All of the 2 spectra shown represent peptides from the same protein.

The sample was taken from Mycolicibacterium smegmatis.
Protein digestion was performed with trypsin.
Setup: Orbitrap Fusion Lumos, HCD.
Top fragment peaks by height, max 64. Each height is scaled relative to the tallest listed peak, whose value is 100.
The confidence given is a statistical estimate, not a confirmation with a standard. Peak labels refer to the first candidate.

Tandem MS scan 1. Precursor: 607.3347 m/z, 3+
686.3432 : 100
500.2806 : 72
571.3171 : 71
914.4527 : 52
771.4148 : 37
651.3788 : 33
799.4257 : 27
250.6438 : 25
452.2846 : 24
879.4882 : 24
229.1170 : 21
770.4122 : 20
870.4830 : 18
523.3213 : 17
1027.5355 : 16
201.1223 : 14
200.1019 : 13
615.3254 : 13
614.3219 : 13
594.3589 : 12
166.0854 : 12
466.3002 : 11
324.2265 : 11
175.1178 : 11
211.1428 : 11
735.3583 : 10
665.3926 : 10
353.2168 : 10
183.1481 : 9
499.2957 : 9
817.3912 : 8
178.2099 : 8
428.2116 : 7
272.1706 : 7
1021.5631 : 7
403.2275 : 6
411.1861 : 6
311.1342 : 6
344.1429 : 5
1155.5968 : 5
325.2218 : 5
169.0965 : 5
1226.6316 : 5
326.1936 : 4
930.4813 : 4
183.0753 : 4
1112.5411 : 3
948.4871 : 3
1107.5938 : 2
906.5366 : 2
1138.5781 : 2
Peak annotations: 175.1178 -> y1, 403.2275 -> y3, 500.2806 -> y4, 250.6438 -> y4 2+, 571.3171 -> y5, 686.3432 -> y6, 799.4257 -> y7, 914.4527 -> y8, 1027.5355 -> y9, 1155.5968 -> y10, 1226.6316 -> y11, 353.2168 -> b4, 466.3002 -> b5, 594.3589 -> b6, 665.3926 -> b7, 906.5366 -> b9, 1021.5631 -> b10, 1138.5781 -> y10-NH3, 325.2218 -> a4, 169.0965 -> int AP, 183.1481 -> int PL-CO, 200.1019 -> int QA, 201.1223 -> int ID-CO, 211.1428 -> int PL, 229.1170 -> int ID, 324.2265 -> int PLL, 344.1429 -> int DID, 428.2116 -> int AQID, 452.2846 -> int PLLQ, 523.3213 -> int PLLQA, 651.3788 -> int PLLQAQ
Peptide: AAPLLQAQIDIDAPVER
P(correct): 0.99

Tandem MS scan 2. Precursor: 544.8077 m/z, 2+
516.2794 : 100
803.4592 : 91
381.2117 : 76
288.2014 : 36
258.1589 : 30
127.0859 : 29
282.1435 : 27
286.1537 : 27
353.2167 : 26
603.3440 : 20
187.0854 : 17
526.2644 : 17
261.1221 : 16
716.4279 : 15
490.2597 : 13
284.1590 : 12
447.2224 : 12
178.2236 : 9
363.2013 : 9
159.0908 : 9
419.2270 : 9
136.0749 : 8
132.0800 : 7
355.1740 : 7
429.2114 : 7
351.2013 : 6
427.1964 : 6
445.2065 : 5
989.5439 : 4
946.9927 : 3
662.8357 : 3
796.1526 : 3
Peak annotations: 288.2014 -> y2, 490.2597 -> y4, 603.3440 -> y5, 716.4279 -> y6, 803.4592 -> y7, 989.5439 -> y8, 286.1537 -> b2, 355.1740 -> b3-H2O, 258.1589 -> a2, 159.0908 -> Imm-W
Peptide: VWSLISDLR
P(correct): 0.99

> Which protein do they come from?
Cyclase/dehydrase (MSMEG_5690, A0R435).

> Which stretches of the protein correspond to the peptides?
AAPLLQAQIDIDAPVER (2-18), VWSLISDLR (19-27).

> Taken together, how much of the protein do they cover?
They cover 17% of the protein, 26 of its 150 residues.